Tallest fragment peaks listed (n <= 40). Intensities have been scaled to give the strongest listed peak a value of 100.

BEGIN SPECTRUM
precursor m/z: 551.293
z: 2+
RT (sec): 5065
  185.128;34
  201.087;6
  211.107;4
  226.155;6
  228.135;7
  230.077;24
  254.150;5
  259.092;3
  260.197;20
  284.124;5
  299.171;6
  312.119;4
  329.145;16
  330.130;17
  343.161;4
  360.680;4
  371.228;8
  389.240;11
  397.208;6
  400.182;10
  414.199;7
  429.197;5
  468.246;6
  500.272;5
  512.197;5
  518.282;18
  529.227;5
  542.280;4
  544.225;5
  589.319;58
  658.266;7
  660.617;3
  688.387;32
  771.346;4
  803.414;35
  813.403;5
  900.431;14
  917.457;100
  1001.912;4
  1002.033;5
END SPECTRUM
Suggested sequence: ALNDVAEEIK (prob. 99%)
Modified residues: none
Formula: C47H80N12O18
Theoretical neutral mass: 1100.5714 Da
Share of listed intensity explained: 85%
Backbone bonds with an ion: 7 of 9
Measured neutral mass: 1100.571 Da
Residues the ladder does not order: A1-L2, I9-K10
Annotation: 185.128 is b2; 201.087 is int AE; 228.135 is int LN; 230.077 is int ND; 259.092 is int EE; 260.197 is y2; 299.171 is b3; 312.119 is int AEE-H2O; 329.145 is int NDV; 330.130 is int AEE; 343.161 is int LND; 371.228 is y3-H2O; 389.240 is y3; 400.182 is int NDVA; 414.199 is b4; 429.197 is int VAEE; 500.272 is y4-H2O; 518.282 is y4; 589.319 is y5; 688.387 is y6; 803.414 is y7; 900.431 is y8-NH3; 917.457 is y8

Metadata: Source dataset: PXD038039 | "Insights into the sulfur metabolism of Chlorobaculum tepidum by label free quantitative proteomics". Origin (species): Chlorobaculum tepidum TLS. Recorded for this sample: material: whole cell lysate; time: 20 hours post incubation. For digestion, trypsin was used. Ions fragmented via HCD.